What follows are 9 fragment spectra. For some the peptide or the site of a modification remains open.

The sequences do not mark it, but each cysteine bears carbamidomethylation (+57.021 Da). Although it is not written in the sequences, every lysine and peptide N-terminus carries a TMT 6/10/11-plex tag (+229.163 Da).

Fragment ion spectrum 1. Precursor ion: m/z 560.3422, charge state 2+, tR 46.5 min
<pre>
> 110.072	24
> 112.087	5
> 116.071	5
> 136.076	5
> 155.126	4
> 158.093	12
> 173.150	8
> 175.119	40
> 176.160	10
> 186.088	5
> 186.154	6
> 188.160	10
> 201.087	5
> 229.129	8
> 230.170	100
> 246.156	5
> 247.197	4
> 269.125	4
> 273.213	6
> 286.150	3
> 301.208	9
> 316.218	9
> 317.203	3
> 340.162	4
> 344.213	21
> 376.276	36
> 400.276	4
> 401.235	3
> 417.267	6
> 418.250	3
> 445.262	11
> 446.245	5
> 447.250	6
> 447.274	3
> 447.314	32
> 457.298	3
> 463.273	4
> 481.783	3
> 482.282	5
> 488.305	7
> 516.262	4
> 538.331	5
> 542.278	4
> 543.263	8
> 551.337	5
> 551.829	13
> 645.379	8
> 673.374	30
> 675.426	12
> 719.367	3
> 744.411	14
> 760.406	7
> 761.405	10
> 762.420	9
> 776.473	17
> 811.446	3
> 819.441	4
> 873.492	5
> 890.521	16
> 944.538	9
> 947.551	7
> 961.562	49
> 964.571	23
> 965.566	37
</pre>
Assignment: unassigned
Measured neutral mass: 1118.670 Da

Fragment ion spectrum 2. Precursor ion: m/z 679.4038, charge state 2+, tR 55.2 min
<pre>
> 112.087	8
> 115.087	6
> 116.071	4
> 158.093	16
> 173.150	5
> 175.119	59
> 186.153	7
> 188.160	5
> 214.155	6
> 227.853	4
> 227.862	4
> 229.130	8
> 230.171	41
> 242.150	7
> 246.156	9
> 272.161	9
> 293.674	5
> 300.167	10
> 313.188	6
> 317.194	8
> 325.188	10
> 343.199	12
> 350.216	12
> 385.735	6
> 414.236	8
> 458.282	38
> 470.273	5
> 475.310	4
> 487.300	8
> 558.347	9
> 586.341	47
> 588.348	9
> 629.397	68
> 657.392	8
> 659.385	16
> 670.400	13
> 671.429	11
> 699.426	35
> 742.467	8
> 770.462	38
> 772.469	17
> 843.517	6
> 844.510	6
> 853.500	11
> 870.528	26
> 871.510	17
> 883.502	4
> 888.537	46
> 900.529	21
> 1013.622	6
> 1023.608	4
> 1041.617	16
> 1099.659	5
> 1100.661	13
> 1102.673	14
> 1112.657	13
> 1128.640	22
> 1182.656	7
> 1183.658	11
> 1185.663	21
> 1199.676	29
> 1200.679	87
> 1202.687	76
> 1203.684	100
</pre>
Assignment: unknown
Measured neutral mass: 1356.793 Da

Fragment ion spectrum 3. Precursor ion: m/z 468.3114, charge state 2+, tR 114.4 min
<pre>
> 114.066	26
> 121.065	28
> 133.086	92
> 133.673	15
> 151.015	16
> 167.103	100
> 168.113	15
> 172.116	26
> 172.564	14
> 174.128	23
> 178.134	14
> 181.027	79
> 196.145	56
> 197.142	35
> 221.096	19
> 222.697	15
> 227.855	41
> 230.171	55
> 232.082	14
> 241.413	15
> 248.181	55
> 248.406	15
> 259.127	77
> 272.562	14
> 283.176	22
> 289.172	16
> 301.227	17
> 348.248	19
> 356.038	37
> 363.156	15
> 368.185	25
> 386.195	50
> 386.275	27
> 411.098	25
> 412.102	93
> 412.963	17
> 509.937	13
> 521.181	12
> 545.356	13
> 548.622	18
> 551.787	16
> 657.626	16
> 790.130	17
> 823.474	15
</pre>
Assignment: unknown
Measured neutral mass: 934.608 Da

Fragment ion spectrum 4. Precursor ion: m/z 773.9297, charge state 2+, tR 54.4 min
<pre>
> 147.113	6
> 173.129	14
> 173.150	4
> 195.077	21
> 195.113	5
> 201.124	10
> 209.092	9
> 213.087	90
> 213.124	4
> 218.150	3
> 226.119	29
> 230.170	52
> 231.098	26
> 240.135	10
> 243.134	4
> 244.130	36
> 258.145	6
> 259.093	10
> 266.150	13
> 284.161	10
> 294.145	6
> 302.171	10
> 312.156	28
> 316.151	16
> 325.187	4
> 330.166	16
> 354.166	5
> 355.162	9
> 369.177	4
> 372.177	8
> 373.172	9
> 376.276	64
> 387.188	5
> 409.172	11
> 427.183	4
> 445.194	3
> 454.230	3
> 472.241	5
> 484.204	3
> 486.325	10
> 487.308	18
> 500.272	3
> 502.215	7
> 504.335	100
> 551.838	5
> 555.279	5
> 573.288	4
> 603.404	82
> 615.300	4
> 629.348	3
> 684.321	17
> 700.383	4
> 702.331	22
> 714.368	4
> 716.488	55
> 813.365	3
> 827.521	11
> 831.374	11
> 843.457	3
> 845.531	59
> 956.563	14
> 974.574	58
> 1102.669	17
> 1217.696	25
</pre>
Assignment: MPDELIDQK
ID confidence: 0.35
Measured neutral mass: 1545.845 Da
Annotation: 230.170 [intact tag] | 376.276 [y1+] | 486.325 [y2-H2O+] | 487.308 [y2-NH3+] | 504.335 [y2+] | 555.279 [b3-H2O+] | 573.288 [b3+] | 684.321 [b4-H2O+] | 702.331 [b4+] | 827.521 [y5-H2O+] | 845.531 [y5+] | 956.563 [y6-H2O+] | 974.574 [y6+]

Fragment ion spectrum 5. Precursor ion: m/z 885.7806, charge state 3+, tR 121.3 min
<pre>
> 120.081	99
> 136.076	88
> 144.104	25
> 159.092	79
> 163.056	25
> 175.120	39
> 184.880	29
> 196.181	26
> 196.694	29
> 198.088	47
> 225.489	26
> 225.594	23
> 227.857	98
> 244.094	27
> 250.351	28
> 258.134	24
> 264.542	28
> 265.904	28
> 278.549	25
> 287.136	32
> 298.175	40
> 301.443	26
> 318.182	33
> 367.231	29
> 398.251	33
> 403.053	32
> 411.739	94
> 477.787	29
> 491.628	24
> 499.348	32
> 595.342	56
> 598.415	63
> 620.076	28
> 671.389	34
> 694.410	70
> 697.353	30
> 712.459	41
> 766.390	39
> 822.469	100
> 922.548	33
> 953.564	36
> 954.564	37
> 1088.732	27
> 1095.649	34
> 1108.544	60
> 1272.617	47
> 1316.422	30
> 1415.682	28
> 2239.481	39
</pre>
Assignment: unidentified
Measured neutral mass: 2654.320 Da

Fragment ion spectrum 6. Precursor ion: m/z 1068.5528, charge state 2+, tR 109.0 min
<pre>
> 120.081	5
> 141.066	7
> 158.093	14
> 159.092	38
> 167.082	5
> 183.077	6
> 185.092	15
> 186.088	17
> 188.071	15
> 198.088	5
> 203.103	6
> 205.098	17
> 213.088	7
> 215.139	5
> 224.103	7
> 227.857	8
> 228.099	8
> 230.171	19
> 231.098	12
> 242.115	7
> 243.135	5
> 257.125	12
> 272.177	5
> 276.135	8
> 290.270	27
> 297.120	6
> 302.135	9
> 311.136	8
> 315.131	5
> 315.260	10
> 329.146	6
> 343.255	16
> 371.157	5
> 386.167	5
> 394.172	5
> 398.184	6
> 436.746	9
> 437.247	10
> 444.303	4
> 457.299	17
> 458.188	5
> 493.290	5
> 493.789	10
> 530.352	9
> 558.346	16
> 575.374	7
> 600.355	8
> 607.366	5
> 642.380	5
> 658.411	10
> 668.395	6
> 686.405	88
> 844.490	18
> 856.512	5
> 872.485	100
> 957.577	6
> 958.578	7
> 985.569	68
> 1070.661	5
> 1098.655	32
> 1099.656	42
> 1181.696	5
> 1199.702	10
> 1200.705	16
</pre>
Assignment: no confident match
Measured neutral mass: 2135.091 Da

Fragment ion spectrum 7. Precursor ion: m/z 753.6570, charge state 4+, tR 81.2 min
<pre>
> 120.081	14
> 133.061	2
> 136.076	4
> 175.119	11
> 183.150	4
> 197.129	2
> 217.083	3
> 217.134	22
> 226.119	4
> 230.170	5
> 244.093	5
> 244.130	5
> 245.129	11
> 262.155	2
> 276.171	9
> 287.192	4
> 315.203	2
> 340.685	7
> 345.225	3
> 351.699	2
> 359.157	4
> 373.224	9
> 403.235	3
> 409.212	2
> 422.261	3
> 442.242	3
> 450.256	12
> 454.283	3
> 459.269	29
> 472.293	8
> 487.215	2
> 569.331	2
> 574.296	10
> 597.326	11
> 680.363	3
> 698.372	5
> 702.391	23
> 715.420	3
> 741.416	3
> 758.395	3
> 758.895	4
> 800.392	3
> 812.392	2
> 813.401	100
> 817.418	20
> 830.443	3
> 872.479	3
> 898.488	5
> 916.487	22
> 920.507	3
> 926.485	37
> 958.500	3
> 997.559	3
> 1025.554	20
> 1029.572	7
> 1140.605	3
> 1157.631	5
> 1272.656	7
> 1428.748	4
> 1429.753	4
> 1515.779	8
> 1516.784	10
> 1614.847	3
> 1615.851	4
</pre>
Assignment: IEFDENQIIRVVGPNGEQQQIISR
ID confidence: 0.45
Measured neutral mass: 3010.599 Da
Annotation: 120.081 [imm F] | 175.119 [y1+] | 230.170 [intact tag] | 245.129 [y2-NH3+] | 262.155 [y2+] | 454.283 [b2-H2O+] | 472.293 [b2+] | 872.479 [y7+] | 920.507 [b14++]

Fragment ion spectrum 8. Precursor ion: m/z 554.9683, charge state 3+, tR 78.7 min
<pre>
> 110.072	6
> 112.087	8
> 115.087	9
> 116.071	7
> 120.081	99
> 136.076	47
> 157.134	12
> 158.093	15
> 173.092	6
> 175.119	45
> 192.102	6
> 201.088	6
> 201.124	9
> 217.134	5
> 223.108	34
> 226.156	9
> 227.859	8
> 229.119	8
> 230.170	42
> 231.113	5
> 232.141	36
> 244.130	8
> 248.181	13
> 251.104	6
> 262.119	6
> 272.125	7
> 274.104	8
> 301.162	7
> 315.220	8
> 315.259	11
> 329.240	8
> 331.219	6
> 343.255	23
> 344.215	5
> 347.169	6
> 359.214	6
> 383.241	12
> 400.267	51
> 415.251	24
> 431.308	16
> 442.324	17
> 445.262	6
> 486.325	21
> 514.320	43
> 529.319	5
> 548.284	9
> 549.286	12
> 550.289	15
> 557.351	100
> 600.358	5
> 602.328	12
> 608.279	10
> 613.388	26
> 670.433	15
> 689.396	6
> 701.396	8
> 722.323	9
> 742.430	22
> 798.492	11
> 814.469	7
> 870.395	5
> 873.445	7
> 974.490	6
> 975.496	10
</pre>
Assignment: none found
Measured neutral mass: 1661.883 Da

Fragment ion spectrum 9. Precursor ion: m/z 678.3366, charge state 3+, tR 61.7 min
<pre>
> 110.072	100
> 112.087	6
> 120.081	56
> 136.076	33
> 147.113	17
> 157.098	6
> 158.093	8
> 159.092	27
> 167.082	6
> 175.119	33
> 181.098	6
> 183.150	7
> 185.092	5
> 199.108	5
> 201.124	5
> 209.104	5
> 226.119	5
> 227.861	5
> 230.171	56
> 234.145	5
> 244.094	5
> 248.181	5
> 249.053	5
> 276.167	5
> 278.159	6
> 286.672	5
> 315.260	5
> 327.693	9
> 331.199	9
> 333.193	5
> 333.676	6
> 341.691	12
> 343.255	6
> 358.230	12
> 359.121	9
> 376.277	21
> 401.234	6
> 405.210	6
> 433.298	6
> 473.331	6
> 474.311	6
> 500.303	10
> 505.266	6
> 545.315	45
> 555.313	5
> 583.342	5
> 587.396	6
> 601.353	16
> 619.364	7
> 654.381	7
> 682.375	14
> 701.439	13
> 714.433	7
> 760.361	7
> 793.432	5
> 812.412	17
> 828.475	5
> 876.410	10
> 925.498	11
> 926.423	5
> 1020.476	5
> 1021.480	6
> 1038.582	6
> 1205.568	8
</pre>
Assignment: LSDHFPSPYANEEAAR
ID confidence: 0.70
Measured neutral mass: 2031.988 Da
Annotation: 110.072 [imm H] | 112.087 [imm R-NH3] | 120.081 [imm F] | 136.076 [imm Y] | 157.098 [int. PS-CO] | 158.093 [y1-NH3+] | 167.082 [int. PS-H2O] | 175.119 [y1+] | 185.092 [int. PS] | 230.171 [intact tag] | 244.094 [int. NE] | 315.260 [a1+] | 341.691 [b4++] | 343.255 [b1+] | 545.315 [b3+] | 654.381 [a4+] | 682.375 [b4+] | 760.361 [y7+] | 1020.476 [y9+] | 1021.480 [y9+ M+1]

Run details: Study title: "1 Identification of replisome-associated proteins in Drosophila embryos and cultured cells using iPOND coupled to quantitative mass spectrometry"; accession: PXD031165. The sample material stems from Drosophila melanogaster. iPOND (isolation of proteins on nascent DNA) coupled to TMT quantitative proteomics was used to identify replication fork-associated proteins in post-MZT Drosophila embryos and cultured S2 cells. EdU pulse-labelled samples were compared with thymidine chase controls across biological replicates multiplexed in one TMT experiment per system. Experimental condition: extract: iPOND streptavidin pull-down of EdU-labelled nascent chromatin; multiplexed conditions: EdU pulse and thymidine chase replicates. Proteins were proteolysed with trypsin. The fragments were produced by HCD.